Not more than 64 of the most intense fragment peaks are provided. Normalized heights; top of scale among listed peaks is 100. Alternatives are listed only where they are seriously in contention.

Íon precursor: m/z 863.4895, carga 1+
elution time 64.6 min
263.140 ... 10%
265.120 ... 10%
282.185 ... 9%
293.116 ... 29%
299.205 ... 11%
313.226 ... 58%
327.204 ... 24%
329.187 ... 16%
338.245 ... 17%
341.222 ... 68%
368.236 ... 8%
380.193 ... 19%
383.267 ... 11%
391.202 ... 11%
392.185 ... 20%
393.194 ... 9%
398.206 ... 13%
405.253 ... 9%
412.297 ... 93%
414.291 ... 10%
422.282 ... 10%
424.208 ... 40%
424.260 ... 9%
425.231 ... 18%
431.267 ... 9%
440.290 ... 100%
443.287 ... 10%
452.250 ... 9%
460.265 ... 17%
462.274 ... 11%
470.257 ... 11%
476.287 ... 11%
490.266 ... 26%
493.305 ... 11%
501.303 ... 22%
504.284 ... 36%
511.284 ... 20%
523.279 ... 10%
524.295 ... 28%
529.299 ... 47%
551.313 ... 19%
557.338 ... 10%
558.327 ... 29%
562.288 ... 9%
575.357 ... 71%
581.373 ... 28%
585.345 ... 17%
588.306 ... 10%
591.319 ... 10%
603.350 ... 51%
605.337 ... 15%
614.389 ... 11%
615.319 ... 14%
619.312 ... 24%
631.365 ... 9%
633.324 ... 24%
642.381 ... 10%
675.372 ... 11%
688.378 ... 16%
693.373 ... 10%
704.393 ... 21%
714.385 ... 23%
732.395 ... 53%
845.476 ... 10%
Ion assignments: b5 (440.29) | a5 (412.30) | a6 (575.36) | b4 (341.22) | a4 (313.23) | b7 (732.40) | b6 (603.35) | y3 (424.21) | b7-H2O (714.39) | a7 (704.39) | VYE internal (392.19) | b6-H2O (585.35) | y6-H2O (675.37) | LGLV internal (383.27) | y4 (523.28) | b5-H2O (422.28) | p-H2O (845.48) | y6 (693.37) | VYE internal isotope (393.19)
Sequences that fit: {"GLGLVYEL": "90%", "LVQVYEL": "5%"}
Mods: none | Precursor mass error: +2.6 ppm | Matched intensity: 48% | Bond coverage: 5 of 7 | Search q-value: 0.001 | Taxon: Homo sapiens | Stretches of unproven order: G1-L2, G3-L4

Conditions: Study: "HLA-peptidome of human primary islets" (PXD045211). The origin of the sample is Homo sapiens. The study asks how interferon-alpha changes the HLA class I peptide repertoire presented by pancreatic beta cells, relevant to type 1 diabetes. This dataset holds the validation arm: HLA-I-bound peptides eluted from untreated primary human islet preparations from two non-diabetic donors, each injected twice. Conditions of this sample: material: pancreatic islets; clinical group: non-diabetic donor; treatment: none (untreated); extract: HLA class I-bound peptides (W6/32 immunoprecipitation). The workflow contained no protease digestion step. The mass spectrometer used for acquisition was timsTOF SCP.